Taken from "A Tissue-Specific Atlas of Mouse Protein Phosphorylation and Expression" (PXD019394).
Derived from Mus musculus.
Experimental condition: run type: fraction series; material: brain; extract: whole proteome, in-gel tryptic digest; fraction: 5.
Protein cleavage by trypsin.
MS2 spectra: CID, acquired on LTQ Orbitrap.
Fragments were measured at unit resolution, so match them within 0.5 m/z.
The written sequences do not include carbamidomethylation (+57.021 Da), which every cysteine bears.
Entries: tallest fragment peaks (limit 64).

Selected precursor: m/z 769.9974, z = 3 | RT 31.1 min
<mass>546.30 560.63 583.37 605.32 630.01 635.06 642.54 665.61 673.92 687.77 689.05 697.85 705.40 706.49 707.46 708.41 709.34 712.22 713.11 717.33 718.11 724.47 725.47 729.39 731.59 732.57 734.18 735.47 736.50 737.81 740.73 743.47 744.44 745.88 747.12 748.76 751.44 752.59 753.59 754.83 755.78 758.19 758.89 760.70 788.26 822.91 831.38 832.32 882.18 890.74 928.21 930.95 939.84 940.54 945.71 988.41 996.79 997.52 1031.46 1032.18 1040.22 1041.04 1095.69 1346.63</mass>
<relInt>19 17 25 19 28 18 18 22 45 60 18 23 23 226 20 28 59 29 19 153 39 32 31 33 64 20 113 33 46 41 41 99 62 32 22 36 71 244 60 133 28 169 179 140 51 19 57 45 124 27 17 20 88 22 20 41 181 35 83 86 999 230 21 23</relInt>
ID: TQSNDTSLDSGVDMNEHQSSR 99%
Mods: none
Molecular formula: C88H142N30O41S
Calculated mass: 2306.9669 Da
Mass error: +1.5 ppm
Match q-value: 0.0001
Source protein: Protein FAM171B (Fam171b, Q14CH0)
Residues: 696-716
Order not shown by the fragments: T1-Q2, S10-D13, M14-N15, E16-R21
Annotated peaks:
y12²⁺ 673.92
b7-NH3 or b14-H2O²⁺ 717.33
y13²⁺ 731.59
b7 734.18
y6 743.47
y6 iso1 744.44
y15²⁺ 831.38
y16²⁺ 882.18
y17²⁺ 939.84
y8 988.41
y18²⁺ 996.79
y19²⁺ 1040.22
y12 1346.63